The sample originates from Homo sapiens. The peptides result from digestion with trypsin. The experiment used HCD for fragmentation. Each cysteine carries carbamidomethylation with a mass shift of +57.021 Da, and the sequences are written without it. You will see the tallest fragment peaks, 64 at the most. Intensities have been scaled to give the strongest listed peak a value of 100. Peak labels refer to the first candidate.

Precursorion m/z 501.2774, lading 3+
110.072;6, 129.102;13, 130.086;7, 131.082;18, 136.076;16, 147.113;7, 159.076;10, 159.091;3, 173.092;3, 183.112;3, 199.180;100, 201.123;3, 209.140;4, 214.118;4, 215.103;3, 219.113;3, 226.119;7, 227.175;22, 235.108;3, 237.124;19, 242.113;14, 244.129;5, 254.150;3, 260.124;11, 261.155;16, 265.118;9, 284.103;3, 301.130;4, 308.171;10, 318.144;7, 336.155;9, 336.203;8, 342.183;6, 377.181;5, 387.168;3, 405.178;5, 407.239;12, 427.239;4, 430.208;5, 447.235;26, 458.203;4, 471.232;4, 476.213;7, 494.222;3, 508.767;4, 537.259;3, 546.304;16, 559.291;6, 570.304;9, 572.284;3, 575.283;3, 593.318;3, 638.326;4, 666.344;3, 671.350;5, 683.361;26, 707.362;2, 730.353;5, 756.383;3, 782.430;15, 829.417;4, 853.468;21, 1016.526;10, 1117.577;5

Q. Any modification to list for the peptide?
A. Nope.

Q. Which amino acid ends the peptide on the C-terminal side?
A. Lysine [K].

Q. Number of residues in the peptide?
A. Its length is 13 residues.

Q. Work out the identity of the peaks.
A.
imm H: 110.07
y1-H2O: 129.10
y1-NH3: 130.09
y2^2: 131.08
imm Y: 136.08
y1: 147.11
internal-SA: 159.08
imm W: 159.09
internal-AT: 173.09
internal-LS-H2O: 183.11
a2: 199.18
internal-LS: 201.12
b2: 227.18
internal-YA: 235.11
internal-TY-CO: 237.12
internal-SAT-H2O: 242.11
y2-NH3: 244.13
internal-SAT: 260.12
y2: 261.16
internal-TY: 265.12
internal-WN: 301.13
internal-AVH: 308.17
internal-ATY-H2O: 318.14
internal-ATY: 336.16
internal-VHV: 336.20
y5^2: 342.18
internal-AVHV: 407.24
y7^2: 427.24
y3-NH3: 430.21
y3: 447.24
internal-YAVH: 471.23
y8^2: 508.77
internal-HVWN: 537.26
y4: 546.30
y9^2: 559.29
y11^2: 638.33
y5: 683.36
y6: 782.43
y7: 853.47
y8: 1016.53
y9: 1117.58

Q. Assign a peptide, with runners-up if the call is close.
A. LLSATYAVHVWNK
P(correct): 0.99

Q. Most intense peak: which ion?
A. m/z 199.180 is identified as a2, representing the first 2 residues (LL), charge 1+, minus CO.